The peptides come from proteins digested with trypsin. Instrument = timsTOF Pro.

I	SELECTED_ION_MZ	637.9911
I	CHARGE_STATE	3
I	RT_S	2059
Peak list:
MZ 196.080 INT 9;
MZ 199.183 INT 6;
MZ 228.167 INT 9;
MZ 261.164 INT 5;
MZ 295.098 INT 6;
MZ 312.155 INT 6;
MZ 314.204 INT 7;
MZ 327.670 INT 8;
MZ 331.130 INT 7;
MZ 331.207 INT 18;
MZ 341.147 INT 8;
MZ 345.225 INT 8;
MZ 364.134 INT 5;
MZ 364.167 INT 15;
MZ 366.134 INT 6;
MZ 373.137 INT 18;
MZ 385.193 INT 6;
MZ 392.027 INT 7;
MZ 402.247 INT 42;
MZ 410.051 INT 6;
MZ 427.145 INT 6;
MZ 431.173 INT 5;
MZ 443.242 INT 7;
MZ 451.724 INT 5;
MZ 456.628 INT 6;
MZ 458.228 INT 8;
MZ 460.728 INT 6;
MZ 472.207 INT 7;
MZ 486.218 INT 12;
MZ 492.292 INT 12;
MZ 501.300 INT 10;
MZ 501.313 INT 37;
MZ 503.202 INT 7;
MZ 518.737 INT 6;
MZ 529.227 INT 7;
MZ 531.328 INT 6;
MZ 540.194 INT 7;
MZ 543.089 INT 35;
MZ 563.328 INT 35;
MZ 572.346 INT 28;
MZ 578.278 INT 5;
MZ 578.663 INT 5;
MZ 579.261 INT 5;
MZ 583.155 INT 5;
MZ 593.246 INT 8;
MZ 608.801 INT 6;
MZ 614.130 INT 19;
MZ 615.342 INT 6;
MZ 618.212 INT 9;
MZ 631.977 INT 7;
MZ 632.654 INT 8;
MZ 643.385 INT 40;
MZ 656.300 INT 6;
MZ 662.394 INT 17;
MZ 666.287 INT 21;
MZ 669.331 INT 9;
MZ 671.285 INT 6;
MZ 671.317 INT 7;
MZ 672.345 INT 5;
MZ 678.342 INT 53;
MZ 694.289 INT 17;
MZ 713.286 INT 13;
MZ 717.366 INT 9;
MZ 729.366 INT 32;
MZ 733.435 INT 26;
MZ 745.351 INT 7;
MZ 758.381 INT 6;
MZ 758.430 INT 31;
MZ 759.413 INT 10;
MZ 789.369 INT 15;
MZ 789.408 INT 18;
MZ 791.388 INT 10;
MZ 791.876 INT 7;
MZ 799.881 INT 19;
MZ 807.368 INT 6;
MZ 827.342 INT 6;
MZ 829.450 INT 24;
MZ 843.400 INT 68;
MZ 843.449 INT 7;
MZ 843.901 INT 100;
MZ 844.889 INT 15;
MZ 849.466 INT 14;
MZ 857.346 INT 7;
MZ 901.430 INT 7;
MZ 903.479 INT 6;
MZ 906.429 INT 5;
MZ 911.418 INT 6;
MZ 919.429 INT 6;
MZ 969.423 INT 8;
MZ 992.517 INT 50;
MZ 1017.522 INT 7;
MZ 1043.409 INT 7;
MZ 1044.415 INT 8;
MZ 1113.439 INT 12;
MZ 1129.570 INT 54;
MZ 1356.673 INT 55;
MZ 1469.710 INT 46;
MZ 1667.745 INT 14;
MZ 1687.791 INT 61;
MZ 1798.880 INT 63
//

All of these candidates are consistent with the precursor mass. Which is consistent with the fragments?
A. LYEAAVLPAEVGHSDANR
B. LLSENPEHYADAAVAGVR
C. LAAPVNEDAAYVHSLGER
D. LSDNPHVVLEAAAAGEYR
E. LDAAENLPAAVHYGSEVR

B (LLSENPEHYADAAVAGVR).

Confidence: 99%
Matched peaks: 199.183 is a2, 314.204 is b3, 331.207 is y3, 341.147 is internal ENP, 402.247 is y4, 443.242 is b4, 451.724 is b8-H2O^2+, 460.728 is b8^2+, 501.313 is y5, 572.346 is y6, 631.977 is p-H2O^3+, 643.385 is y7, 669.331 is y13-H2O^2+, 678.342 is y13^2+, 713.286 is internal PEHYAD, 758.430 is y8, 791.388 is b15^2+, 799.881 is y15^2+, 829.450 is y9, 843.400 is y16^2+, 843.901 is y16^2+ isotope, 992.517 is y10, 1129.570 is y11, 1469.710 is y14, 1667.745 is y16-H2O, 1798.880 is y17